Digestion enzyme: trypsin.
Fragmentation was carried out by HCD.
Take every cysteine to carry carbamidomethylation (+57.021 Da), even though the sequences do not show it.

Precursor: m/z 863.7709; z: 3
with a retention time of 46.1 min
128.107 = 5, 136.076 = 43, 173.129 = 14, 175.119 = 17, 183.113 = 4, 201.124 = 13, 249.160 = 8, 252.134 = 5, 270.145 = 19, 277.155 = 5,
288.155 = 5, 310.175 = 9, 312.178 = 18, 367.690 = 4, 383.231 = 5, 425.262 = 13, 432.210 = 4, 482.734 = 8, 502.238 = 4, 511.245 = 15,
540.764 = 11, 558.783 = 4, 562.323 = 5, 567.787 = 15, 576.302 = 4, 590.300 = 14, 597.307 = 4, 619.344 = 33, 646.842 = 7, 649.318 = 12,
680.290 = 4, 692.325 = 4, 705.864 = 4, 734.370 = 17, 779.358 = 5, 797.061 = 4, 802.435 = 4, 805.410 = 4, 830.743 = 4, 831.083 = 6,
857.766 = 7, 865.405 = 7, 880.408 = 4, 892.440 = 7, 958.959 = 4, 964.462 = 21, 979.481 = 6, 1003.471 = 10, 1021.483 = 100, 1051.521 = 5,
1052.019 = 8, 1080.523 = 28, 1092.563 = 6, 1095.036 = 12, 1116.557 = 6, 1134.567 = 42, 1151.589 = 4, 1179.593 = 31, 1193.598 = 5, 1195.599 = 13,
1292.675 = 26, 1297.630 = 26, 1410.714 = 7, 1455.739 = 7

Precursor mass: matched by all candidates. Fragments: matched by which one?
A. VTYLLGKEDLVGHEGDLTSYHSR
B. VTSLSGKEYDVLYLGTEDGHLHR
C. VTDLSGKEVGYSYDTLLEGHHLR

B
Count of matched b and y ions: 2 for A, 33 for B and 6 for C.

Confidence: very high
Fragment matches: 175.119 (y1 +R) | 312.178 (y2 +H) | 425.262 (y3 +L) | 562.323 (y4 +H) | 619.344 (y5 +G) | 310.175 (y5(2+)) | 734.370 (y6 +D) | 367.690 (y6(2+)) | 432.210 (y7(2+) +E) | 964.462 (y8 +T) | 482.734 (y8(2+)) | 1021.483 (y9 +G) | 511.245 (y9(2+)) | 1134.567 (y10 +L) | 567.787 (y10(2+)) | 1297.630 (y11 +Y) | 649.318 (y11(2+)) | 1410.714 (y12 +L) | 705.864 (y12(2+)) | 958.959 (y16(2+)) | 1051.521 (y18(2+) +GK) | 1095.036 (y19(2+) +S) | 1151.589 (y20(2+) +L) | 797.061 (y21(3+) +S) | 830.743 (y22(3+) +T) | 201.124 (b2 +VT) | 288.155 (b3 +S) | 802.435 (b8) | 1080.523 (b10 +YD) | 540.764 (b10(2+)) | 1179.593 (b11 +V) | 590.300 (b11(2+)) | 1292.675 (b12 +L) | 646.842 (b12(2+)) | 1455.739 (b13 +Y) | 1003.471 (y9-H2O) | 502.238 (y9-H2O(2+)) | 1116.557 (y10-H2O) | 558.783 (y10-H2O(2+)) | 183.113 (b2-H2O) | 270.145 (b3-H2O) | 383.231 (b4-H2O) | 173.129 (a2) | 857.766 (p-H2O(3+)) | 249.160 (internal LY-CO) | 277.155 (internal LY) | 136.076 (Y immonium) | 831.083 (y22(3+) 13C) | 1052.019 (y18(2+) 13C)